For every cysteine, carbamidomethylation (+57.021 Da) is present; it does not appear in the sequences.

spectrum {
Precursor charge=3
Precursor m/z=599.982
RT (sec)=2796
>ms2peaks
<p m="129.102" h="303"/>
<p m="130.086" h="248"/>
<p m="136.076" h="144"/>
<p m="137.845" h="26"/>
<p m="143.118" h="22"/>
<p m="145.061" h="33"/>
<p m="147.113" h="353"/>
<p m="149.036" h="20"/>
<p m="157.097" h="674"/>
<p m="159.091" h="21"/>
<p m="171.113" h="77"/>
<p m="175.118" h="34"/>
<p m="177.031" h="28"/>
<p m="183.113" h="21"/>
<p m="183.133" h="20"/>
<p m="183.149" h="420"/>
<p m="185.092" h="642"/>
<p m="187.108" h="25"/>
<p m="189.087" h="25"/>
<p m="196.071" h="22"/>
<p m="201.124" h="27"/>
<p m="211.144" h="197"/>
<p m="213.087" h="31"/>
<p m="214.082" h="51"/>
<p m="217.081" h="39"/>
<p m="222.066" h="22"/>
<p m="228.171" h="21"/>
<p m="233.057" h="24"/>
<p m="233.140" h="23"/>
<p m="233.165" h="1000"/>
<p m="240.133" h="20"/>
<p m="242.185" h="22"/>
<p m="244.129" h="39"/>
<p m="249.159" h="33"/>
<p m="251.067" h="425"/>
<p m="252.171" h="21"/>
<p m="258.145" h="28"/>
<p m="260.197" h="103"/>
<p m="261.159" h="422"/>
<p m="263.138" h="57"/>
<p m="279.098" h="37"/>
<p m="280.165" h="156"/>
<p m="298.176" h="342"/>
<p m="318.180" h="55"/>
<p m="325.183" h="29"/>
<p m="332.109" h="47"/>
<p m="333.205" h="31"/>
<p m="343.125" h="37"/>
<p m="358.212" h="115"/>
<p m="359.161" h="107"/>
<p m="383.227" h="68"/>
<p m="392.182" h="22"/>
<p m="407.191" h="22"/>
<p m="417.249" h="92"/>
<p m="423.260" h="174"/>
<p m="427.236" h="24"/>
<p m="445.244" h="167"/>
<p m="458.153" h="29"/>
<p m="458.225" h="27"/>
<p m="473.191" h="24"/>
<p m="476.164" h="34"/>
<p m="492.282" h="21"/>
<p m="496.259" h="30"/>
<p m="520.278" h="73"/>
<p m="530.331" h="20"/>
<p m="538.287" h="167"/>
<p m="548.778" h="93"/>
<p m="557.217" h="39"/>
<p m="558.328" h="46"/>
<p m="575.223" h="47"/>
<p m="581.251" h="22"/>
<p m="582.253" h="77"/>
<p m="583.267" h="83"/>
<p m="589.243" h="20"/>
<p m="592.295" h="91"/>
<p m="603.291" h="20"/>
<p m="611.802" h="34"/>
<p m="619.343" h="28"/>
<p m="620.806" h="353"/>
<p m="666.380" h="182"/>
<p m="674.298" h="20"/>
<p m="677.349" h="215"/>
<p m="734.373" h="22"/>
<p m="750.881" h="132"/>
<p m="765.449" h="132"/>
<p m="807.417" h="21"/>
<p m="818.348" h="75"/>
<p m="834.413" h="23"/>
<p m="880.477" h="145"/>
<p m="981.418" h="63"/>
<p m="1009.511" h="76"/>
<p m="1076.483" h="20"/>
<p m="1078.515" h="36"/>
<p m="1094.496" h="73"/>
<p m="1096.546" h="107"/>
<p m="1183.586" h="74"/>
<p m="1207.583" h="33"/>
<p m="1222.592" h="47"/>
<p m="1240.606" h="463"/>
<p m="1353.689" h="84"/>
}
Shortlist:
  SPIFIGSSEDVKDYLK (99%)
Mods: none | Formula: C82H128N18O27 | Theoretical neutral mass: 1796.9196 Da | Share of listed intensity explained: 82% | Bonds covered: 14 of 15 | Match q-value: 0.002 | Observed mass: 1796.924 Da | Stretches of unproven order: S1-P2
Fragment matches: y1 147.113; y2 260.197; y3 423.260; y4 538.287; y5 666.380; y6 765.449; y6²⁺ 383.227; y7 880.477; y8 1009.511; y9 1096.546; y9²⁺ 548.778; y10 1183.586; y10²⁺ 592.295; y11 1240.606; y11²⁺ 620.806; y12 1353.689; y12²⁺ 677.349; y13²⁺ 750.881; y14²⁺ 807.417; b2 185.092; b3 298.176; b4 445.244; b5 558.328; y1-H2O 129.102; y1-NH3 130.086; y2-H2O 242.185; y4-H2O 520.278; y5-NH3²⁺ 325.183; y8-H2O²⁺ 496.259; y11-H2O 1222.592; y11-H2O²⁺ 611.802; b3-H2O 280.165; b4-H2O 427.236; a2 157.097; a4 417.249; a5 530.331; int. IG-CO 143.118; int. GS 145.061; int. IG 171.113; int. PI-CO 183.149; int. SE-CO 189.087; int. PI 211.144; int. SE 217.081; int. VK 228.171; int. IF-CO 233.165; int. IGS-H2O 240.133; int. KD 244.129; int. IGS 258.145; int. IF 261.159; int. DY 279.098; int. FIG 318.180; int. SED 332.109; int. PIF 358.212; int. DYL 392.182; int. KDY 407.191; int. DVKD 458.225; Imm-Y 136.076

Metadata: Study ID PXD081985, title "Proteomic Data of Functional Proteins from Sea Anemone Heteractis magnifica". Conditions of this sample: organism: Heteractis magnifica; material: tentacle tissue. Enzyme used for proteolysis: trypsin. Fragmentation by HCD; spectra measured on Q Exactive.